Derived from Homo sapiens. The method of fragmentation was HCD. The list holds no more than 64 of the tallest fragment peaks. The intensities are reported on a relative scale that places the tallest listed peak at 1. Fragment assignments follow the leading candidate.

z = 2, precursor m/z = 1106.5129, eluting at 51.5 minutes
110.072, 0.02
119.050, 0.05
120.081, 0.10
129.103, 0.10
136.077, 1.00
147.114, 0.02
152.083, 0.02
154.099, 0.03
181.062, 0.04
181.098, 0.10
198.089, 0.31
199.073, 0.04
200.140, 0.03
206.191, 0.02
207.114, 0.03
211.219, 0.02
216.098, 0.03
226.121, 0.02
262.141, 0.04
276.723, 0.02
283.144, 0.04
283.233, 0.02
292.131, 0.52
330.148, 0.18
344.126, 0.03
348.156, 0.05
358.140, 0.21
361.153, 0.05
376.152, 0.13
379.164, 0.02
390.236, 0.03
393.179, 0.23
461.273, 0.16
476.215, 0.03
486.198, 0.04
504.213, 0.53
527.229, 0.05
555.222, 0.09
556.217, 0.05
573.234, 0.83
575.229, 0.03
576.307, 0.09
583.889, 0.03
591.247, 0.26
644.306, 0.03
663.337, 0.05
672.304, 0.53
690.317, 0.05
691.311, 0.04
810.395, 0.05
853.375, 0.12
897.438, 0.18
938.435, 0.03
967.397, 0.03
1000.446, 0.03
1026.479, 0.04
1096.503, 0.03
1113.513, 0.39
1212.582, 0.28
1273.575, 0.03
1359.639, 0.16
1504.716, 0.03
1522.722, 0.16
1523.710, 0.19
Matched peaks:
120.081: imm(F)
129.103: y1-H2O
136.077: imm(Y)
147.114: y1
198.089: int. QS-H2O
200.140: int. AK
216.098: int. QS
262.141: y2
292.131: int. YQ
348.156: a3
358.140: b3-H2O
361.153: int. YQS-H2O
376.152: b3
379.164: int. YQS
390.236: y3
393.179: int. TYQ
461.273: y4
476.215: a4
486.198: b4-H2O
504.213: b4
573.234: b5-H2O
576.307: y5
591.247: b5
663.337: y6
672.304: b6-H2O
690.317: b6
810.395: y7
853.375: b7
897.438: y8
1000.446: b8
1026.479: y9
1113.513: y10
1212.582: y11
1359.639: y12
1504.716: y13-H2O
1522.722: y13
Proposed peptide: [Gln->pyro-Glu]-QTYQSVYFVSESFSDAKDK (prob. 99%)
Modified residues: cyclisation to pyroglutamate on the N-terminus; Theoretical neutral mass: 2211.0008 Da; Precursor error: +4.7 ppm; Share of listed intensity explained: 84%; Protein match: Tyrosine 3-monooxygenase (TH, P07101); Residues whose order the peaks leave open: Q1-Y3